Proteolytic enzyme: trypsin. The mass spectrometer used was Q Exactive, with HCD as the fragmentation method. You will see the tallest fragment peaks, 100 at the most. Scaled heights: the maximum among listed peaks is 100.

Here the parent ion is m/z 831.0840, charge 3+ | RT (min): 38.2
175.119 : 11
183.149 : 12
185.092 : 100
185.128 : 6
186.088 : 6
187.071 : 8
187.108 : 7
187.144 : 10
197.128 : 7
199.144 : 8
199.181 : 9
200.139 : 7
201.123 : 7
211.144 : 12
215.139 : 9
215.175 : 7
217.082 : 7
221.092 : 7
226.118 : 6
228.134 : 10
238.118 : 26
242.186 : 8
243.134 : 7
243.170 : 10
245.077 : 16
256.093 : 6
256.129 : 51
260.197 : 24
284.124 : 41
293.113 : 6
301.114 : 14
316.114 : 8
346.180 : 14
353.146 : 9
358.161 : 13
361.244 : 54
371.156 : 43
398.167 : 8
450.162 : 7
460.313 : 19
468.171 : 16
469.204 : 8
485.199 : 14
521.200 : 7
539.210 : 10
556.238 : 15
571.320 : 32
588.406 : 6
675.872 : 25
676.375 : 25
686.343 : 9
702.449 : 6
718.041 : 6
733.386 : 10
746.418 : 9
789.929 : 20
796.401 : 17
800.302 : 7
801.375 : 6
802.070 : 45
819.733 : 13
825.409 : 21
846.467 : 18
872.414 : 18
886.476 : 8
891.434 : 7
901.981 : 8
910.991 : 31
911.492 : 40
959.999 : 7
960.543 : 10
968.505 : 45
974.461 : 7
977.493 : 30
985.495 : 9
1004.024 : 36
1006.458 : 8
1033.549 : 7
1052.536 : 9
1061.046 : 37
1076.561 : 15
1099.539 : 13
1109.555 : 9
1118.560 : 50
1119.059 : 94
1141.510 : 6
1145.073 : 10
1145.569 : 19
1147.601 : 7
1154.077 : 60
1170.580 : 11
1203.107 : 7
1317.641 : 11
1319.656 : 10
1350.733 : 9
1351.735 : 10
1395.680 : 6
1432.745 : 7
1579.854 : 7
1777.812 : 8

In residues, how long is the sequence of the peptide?
Number of residues: 22.

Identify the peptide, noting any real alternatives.
* SPADNADEILDFSREENKVTLK (99%)

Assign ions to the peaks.
y2	260.20
y3	361.24
y4	460.31
y5	588.41
y6	702.45
y8	960.54
y11	1350.73
y11++	675.87
y12++	733.39
y13++	789.93
y14++	846.47
y15++	910.99
y16++	968.51
y17++	1004.02
y18++	1061.05
y19++	1118.56
y20++	1154.08
y21+++	802.07
b2	185.09
b3	256.13
b4	371.16
b5	485.20
b6	556.24
b8	800.30
b11	1141.51
y2-H2O	242.19
y2-NH3	243.17
y15-H2O++	901.98
y16-NH3++	960.00
y18-NH3++	1052.54
y19-H2O++	1109.56
y20-H2O++	1145.07
y20-NH3++	1145.57
b3-H2O	238.12
b4-H2O	353.15
b5-NH3	468.17
b6-NH3	539.21
a3	228.13
prec-NH3+++	825.41
int. NA	186.09
int. AD	187.07
int. TL-CO	187.14
int. TL-H2O	197.13
int. VT	201.12
int. TL	215.14
int. DE-CO	217.08
int. EI	243.13
int. DE	245.08
int. PAD	284.12
int. ADN	301.11
int. ADE	316.11
int. DEI	358.16
int. PADN	398.17
int. PADNA	469.20
y11++ M+1	676.38
y15++ M+1	911.49
y19++ M+1	1119.06
y11 M+1	1351.74